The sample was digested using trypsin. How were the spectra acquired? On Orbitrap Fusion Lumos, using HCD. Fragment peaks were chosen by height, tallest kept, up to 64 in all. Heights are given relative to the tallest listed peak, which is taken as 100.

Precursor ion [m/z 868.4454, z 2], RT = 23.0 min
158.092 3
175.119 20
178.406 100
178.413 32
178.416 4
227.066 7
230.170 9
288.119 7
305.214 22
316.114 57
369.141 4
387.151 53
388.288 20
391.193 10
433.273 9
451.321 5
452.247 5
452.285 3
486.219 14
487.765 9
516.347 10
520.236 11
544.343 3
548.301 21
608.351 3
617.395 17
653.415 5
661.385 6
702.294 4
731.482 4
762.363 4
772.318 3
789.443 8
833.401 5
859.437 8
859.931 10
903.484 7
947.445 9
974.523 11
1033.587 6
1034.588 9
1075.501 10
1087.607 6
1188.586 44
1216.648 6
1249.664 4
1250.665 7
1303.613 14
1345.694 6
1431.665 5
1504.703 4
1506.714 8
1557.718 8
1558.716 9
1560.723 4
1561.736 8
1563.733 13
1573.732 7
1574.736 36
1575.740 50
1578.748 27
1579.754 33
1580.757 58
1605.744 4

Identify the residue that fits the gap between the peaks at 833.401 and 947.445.
Subtraction gives 114.044, which matches the residue mass of asparagine (N) (114.043).

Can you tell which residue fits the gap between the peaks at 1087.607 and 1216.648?
Observed 129.041, residue mass 129.043, matched to glutamate (E).

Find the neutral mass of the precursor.
Take the m/z, subtract 1.00728, multiply what remains by 2, and you get 1734.876 Da.

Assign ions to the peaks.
[(158.092, "y1-17"), (175.119, "y1"), (305.214, "tag ion"), (391.193, "y3"), (433.273, "b1"), (520.236, "y4"), (548.301, "b2"), (661.385, "b3"), (762.363, "y6"), (789.443, "b4"), (833.401, "y7"), (859.437, "p-18^2+"), (859.931, "p-17^2+"), (903.484, "b5"), (947.445, "y8"), (974.523, "b6"), (1075.501, "y9"), (1087.607, "b7"), (1188.586, "y10"), (1216.648, "b8"), (1303.613, "y11"), (1345.694, "b9")]

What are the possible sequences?
(tmtpro)-QDLQNALEESER (prob. 99%)